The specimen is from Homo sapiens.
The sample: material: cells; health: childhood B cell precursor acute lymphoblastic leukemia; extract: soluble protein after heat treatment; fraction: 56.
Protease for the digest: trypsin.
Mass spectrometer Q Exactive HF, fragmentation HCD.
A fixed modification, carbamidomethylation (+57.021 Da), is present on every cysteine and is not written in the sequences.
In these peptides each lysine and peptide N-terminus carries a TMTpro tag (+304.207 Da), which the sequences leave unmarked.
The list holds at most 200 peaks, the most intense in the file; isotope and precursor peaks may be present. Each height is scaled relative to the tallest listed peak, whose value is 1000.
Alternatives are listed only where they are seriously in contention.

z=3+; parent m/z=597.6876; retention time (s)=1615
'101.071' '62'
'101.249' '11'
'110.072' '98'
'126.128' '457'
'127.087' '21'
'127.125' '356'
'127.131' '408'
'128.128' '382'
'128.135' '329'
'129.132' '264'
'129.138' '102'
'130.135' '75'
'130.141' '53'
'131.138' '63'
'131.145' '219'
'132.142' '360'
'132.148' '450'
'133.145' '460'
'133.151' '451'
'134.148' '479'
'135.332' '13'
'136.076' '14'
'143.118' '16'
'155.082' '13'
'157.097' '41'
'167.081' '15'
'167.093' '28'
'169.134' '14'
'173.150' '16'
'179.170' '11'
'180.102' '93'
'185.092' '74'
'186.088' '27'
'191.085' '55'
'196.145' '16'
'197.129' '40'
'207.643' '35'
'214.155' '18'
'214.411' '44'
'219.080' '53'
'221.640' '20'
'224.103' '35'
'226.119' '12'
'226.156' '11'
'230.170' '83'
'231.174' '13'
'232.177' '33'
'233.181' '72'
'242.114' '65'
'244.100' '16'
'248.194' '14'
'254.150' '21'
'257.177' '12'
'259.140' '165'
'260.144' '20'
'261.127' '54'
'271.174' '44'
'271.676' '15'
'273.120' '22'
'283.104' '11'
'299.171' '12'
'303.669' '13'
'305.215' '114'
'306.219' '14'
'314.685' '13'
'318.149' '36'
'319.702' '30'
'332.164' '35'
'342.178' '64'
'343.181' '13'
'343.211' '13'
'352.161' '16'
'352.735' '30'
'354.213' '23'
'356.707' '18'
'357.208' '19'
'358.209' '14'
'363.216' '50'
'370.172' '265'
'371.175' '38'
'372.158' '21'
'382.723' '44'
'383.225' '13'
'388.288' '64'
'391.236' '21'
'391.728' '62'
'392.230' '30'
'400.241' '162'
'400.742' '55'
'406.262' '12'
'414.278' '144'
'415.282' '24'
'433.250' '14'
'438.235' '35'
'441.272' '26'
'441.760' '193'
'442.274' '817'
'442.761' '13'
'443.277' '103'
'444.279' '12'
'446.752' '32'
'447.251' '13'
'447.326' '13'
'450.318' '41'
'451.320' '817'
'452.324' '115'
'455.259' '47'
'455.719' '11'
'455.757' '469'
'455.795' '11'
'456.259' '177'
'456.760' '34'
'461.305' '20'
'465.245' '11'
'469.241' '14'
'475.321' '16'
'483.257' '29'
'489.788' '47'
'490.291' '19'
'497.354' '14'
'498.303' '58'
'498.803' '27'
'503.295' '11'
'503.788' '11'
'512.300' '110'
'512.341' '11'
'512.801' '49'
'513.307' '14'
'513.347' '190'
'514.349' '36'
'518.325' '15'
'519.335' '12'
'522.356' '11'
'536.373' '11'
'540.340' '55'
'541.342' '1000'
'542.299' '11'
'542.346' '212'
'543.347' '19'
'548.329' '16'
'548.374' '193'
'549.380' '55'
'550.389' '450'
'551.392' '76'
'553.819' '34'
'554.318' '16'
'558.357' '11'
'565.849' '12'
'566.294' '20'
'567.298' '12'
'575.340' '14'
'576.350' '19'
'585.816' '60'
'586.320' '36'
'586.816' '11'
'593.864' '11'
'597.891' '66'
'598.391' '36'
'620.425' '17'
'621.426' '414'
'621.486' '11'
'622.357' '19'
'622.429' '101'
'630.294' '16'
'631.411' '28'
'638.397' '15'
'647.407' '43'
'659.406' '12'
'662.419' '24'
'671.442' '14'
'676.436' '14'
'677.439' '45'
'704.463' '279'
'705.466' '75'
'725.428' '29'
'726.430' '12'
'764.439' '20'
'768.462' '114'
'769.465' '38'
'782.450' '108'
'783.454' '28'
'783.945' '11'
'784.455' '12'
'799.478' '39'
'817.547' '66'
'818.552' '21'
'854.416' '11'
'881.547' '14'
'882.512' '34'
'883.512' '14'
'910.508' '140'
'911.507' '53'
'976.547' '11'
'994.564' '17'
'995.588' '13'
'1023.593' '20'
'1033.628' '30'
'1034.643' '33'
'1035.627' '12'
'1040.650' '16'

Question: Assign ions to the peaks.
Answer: 451.320 [y1+ +K] | 550.389 [y2+ +V] | 621.426 [y3+ +A] | 768.462 [y4+ +M[Oxidation]] | 881.547 [y5+ +I] | 441.272 [y5++] | 442.274 [b1+ +H] | 221.640 [b1++] | 541.342 [b2+ +V] | 271.174 [b2++] | 638.397 [b3+ +P] | 319.702 [b3++] | 725.428 [b4+ +S] | 363.216 [b4++] | 782.450 [b5+ +G] | 391.728 [b5++] | 910.508 [b6+ +Q] | 455.757 [b6++] | 1023.593 [b7+ +I] | 512.300 [b7++] | 585.816 [b8++ +M[Oxidation]] | 704.463 [y4-CH4SO+] | 817.547 [y5-CH4SO+] | 354.213 [b4-H2O++] | 764.439 [b5-H2O+] | 382.723 [b5-H2O++] | 446.752 [b6-H2O++] | 503.295 [b7-H2O++] | 503.788 [b7-NH3++] | 414.278 [a1+] | 513.347 [a2+] | 882.512 [a6+] | 576.350 [p-CH4SO+++] | 157.097 [int. PS-CO] | 167.081 [int. PS-H2O] | 169.134 [int. VP-CO] | 185.092 [int. PS] | 186.088 [int. GQ] | 191.085 [int. M[Oxidation]A-CO] | 197.129 [int. VP] | 219.080 [int. M[Oxidation]A] | 224.103 [int. PSG-H2O] | 242.114 [int. PSG] | 261.127 [int. IM[Oxidation]] | 273.120 [int. SGQ] | 299.171 [int. GQI] | 318.149 [int. M[Oxidation]AV] | 332.164 [int. IM[Oxidation]A] | 370.172 [int. PSGQ] | 483.257 [int. PSGQI] | 630.294 [int. PSGQIM[Oxidation]] | 101.071 [Imm-Q] | 110.072 [Imm-H] | 305.215 [intact tag] | 126.128 [tag reporter] | 127.125 [tag reporter] | 127.131 [tag reporter] | 128.128 [tag reporter] | 128.135 [tag reporter] | 129.132 [tag reporter] | 129.138 [tag reporter] | 130.135 [tag reporter] | 130.141 [tag reporter] | 131.138 [tag reporter] | 131.145 [tag reporter] | 132.142 [tag reporter] | 132.148 [tag reporter] | 133.145 [tag reporter] | 133.151 [tag reporter] | 134.148 [tag reporter] | 271.676 [b2++ iso1] | 306.219 [intact tag iso1] | 371.175 [int. PSGQ iso1] | 383.225 [b5-H2O++ iso1] | 392.230 [b5++ iso1] | 415.282 [a1+ iso1] | 443.277 [b1+ iso1] | 444.279 [b1+ iso2] | 447.251 [b6-H2O++ iso1] | 452.324 [y1+ iso1] | 456.259 [b6++ iso1] | 456.760 [b6++ iso2] | 512.801 [b7++ iso1] | 513.307 [b7++ iso2] | 514.349 [a2+ iso1] | 542.346 [b2+ iso1] | 543.347 [b2+ iso2] | 551.392 [y2+ iso1] | 586.320 [b8++ iso1] | 586.816 [b8++ iso2] | 622.429 [y3+ iso1] | 705.466 [y4-CH4SO+ iso1] | 726.430 [b4+ iso1] | 769.465 [y4+ iso1] | 783.454 [b5+ iso1] | 784.455 [b5+ iso2] | 818.552 [y5-CH4SO+ iso1] | 883.512 [a6+ iso1] | 911.507 [b6+ iso1]

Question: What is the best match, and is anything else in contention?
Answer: HVPSGQIM[Oxidation]AVK, 0.99

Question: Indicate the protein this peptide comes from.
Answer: Dual specificity mitogen-activated protein kinase kinase 6 (MAP2K6, P52564), residues 72 to 82.